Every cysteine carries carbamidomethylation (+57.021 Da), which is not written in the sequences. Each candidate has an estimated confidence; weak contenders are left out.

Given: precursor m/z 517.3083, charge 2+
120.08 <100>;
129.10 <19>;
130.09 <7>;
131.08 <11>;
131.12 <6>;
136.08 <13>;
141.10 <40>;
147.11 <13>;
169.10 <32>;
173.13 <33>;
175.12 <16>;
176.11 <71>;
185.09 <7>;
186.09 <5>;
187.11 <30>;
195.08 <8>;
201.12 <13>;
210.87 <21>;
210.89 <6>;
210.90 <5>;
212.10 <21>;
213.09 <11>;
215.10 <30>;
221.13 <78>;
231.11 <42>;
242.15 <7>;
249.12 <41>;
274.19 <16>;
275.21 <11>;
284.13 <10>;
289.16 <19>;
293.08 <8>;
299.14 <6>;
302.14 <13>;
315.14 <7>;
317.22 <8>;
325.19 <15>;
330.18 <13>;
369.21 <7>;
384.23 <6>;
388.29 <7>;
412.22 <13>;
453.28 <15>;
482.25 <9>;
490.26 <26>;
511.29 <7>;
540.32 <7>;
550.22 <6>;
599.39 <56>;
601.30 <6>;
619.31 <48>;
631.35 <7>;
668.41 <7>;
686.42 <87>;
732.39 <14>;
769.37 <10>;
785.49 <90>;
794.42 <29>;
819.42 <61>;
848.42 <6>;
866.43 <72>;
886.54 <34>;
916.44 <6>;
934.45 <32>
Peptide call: FTVSPNLKK, confident
PTMs: none
Mass error: +5.1 ppm
Intensity explained: 44%
Backbone bonds with an ion: 7 of 8
Order not shown by the fragments: P5-N6
Fragment matches: 147.11 [y1] | 275.21 [y2] | 388.29 [y3] | 599.39 [y5] | 686.42 [y6] | 785.49 [y7] | 886.54 [y8] | 249.12 [b2] | 129.10 [y1-H2O] | 130.09 [y1-NH3] | 668.41 [y6-H2O] | 231.11 [b2-H2O] | 330.18 [b3-H2O] | 221.13 [a2] | 299.14 [SPN internal] | 325.19 [PNL internal] | 412.22 [SPNL internal] | 453.28 [PNLK internal] | 120.08 [imm(F)]
Probable second peptide in the scan: VDSLESEVR [z=2] - 175.12 [y1] | 215.10 [b2] | 274.19 [y2] | 302.14 [b3] | 490.26 [y4] | 619.31 [y5] | 732.39 [y6] | 819.42 [y7] | 934.45 [y8]

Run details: The sample was prepared from Drosophila melanogaster. Peptides were produced with trypsin as the protease. Fragmented using HCD.